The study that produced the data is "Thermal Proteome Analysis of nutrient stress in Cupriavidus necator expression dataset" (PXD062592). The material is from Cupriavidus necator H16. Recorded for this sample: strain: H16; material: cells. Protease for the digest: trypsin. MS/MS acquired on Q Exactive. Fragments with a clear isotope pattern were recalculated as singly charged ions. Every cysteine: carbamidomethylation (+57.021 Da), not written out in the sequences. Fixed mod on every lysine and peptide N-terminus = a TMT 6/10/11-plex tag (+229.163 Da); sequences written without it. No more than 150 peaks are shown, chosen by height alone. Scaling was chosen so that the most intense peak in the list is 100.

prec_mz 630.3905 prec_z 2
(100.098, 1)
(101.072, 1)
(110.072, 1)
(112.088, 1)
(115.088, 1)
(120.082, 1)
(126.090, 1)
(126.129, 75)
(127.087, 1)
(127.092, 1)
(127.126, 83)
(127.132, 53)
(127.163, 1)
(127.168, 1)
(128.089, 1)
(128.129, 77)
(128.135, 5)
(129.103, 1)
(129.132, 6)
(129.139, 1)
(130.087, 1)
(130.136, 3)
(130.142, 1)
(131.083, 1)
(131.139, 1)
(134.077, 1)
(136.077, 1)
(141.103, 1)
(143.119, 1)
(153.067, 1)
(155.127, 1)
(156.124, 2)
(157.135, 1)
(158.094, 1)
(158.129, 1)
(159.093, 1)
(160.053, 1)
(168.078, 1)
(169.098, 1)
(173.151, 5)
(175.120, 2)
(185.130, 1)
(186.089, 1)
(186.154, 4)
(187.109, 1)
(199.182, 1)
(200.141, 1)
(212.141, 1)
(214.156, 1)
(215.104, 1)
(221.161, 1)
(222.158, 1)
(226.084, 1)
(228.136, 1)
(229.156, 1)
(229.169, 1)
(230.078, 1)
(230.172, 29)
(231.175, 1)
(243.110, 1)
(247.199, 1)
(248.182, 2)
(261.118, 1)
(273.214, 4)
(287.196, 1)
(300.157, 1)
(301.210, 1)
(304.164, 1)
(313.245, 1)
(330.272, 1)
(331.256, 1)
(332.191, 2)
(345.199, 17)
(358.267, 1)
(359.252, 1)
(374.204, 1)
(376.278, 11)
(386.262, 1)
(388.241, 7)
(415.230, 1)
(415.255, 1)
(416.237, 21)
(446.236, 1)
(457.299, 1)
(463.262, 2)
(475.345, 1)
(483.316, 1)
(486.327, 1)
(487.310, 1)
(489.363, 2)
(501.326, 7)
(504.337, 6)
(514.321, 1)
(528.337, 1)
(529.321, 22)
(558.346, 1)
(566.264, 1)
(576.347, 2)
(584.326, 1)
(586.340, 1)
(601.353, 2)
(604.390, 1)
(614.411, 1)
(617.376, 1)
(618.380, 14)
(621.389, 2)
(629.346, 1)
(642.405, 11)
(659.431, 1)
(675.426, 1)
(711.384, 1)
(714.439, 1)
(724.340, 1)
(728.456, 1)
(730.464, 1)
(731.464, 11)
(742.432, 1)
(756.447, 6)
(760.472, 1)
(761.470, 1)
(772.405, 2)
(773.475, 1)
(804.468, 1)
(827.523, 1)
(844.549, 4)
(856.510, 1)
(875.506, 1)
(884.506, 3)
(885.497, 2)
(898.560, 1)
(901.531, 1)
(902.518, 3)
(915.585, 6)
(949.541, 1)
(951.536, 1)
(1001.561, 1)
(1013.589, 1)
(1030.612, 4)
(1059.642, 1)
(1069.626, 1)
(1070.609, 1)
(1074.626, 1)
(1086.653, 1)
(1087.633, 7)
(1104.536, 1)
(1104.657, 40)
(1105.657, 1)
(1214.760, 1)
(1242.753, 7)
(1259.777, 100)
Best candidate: DAIINQK
Reliability: 0.99
Runners-up: none
Molecular formula: C50[13C]8H100N12[15N]2O16 | Theoretical neutral mass: 1258.7651 Da | Share of listed intensity explained: 81% | Protein match: ATP synthase subunit alpha (atpA, Q0K5M5) | Position in protein: 181-187 | Observed mass: 1258.766 Da | Cleavage: one end was not made by the enzyme | Stretches of unproven order: none
Peak labels:
precursor 1259.777
reporter ion 127.126
reporter ion 128.129
reporter ion 126.129
reporter ion 127.132
cleaved tag 230.172
b3 529.321
b2 416.237
b1 345.199
y3 618.380
y1 376.278
y4 731.464
b4 642.405
a2 388.241
a3 501.326
b5 756.447
y2 504.337
y6 915.585
reporter ion 129.132
reporter ion 128.135
y5 844.549
b6 884.506
reporter ion 130.136
y3-NH3 601.353
precursor-H2O^2+ 621.389
reporter ion 129.139
a6 856.510
cleaved tag isotope 231.175
reporter ion 131.139
a4 614.411
reporter ion 130.142
y2-NH3 487.310
a5 728.456
y1-H2O 358.267
immonium Q 101.072
y4-NH3 714.439
y2-H2O 486.327
y6-NH3 898.560
y5-NH3 827.523
y1-NH3 359.252